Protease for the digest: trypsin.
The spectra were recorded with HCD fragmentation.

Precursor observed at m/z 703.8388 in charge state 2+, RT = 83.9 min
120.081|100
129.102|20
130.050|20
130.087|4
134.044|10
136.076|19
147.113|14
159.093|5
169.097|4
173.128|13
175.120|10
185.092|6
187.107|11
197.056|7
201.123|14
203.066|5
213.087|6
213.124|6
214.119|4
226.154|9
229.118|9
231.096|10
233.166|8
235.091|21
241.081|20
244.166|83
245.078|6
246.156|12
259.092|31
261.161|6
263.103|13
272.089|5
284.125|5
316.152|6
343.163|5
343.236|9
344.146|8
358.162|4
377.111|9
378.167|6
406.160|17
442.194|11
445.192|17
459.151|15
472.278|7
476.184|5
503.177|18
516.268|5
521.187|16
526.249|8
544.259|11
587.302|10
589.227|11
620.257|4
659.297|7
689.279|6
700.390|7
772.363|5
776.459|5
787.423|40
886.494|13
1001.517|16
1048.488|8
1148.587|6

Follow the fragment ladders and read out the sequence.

The neutral mass of the precursor (m/z 703.8388, 2+) is 1405.663 Da.

The y series goes from the C-terminus, and its starting value is water plus a proton (19.018):
y1 147.113: +128.095 = K
y2 244.166: +97.053 = P
y3 343.236: +99.070 = V
y4 472.278: +129.042 = E
y5 587.302: +115.024 = D
y6 700.390: +113.088 = L/I
y7 787.423: +87.033 = S
y8 886.494: +99.071 = V
y9 1001.517: +115.023 = D
y10 1148.587: +147.070 = F
Step from the final y ion to the whole peptide (MH+): 258.08 = tentatively E + E

For the b series, read from the N-terminus and start from a proton (1.007):
b1 130.050: +129.043 = tentatively E
b2 259.092: +129.042 = E
b3 406.160: +147.068 = F
b4 521.187: +115.027 = D
b5 620.257: +99.070 = V

Result: [129.043]EFDVSLDEVPK, incomplete where a mass is shown. Mass does not tell L from I, so L stands for either.

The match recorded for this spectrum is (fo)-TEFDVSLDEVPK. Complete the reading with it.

The gap of 129.043 is (fo)-T, calculated 129.043.
Calculated mass 1405.661 Da; observed 1405.663 Da.

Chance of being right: 0.85
Peak labels:
120.081  Imm-F
129.102  y1-H2O+
130.050  b1+
130.087  y1-NH3+
147.113  y1+
169.097  int. VS-H2O
173.128  int. SL-CO
187.107  int. VS
201.123  int. SL
226.154  y2-H2O+
229.118  int. LD
231.096  a2+
241.081  b2-H2O+
244.166  y2+
245.078  int. DE
259.092  b2+
263.103  int. FD
316.152  int. SLD
343.236  y3+
344.146  int. DEV
358.162  int. LDE
378.167  a3+
406.160  b3+
445.192  int. SLDE
472.278  y4+
503.177  b4-H2O+
521.187  b4+
587.302  y5+
620.257  b5+
689.279  b6-H2O+
700.390  y6+
787.423  y7+
886.494  y8+
1001.517  y9+
1148.587  y10+